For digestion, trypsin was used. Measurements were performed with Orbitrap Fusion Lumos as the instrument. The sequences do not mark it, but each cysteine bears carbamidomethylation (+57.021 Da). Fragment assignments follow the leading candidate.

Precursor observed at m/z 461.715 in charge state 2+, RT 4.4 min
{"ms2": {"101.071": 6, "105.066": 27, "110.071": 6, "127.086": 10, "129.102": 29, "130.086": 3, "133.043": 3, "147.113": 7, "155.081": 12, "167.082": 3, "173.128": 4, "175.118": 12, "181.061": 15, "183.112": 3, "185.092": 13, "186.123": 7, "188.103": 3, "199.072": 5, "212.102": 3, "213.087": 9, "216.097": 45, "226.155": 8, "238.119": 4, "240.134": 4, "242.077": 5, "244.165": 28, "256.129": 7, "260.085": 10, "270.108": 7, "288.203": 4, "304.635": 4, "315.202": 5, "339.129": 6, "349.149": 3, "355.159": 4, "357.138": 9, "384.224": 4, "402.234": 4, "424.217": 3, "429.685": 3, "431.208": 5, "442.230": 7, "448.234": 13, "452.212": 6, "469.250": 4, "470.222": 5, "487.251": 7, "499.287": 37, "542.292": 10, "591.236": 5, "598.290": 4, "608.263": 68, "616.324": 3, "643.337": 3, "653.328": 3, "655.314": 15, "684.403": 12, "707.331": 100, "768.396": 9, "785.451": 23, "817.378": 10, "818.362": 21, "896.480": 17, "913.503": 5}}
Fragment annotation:
- 101.071: immonium Q
- 133.043: immonium C(cam)
- 175.118: y1
- 188.103: a2
- 199.072: b2-NH3
- 216.097: b2
- 288.203: y2
- 304.635: y4++
- 431.208: y3-NH3
- 448.234: y3
- 591.236: y4-NH3
- 608.263: y4
- 707.331: y5
- 818.362: y6-NH3
Best hit: SQVCCLR
Confidence: 0.99
Calculated mass: 921.4161 Da
Share of listed intensity explained: 40%
Measured neutral mass: 921.415 Da
Residues the ladder does not order: S1-Q2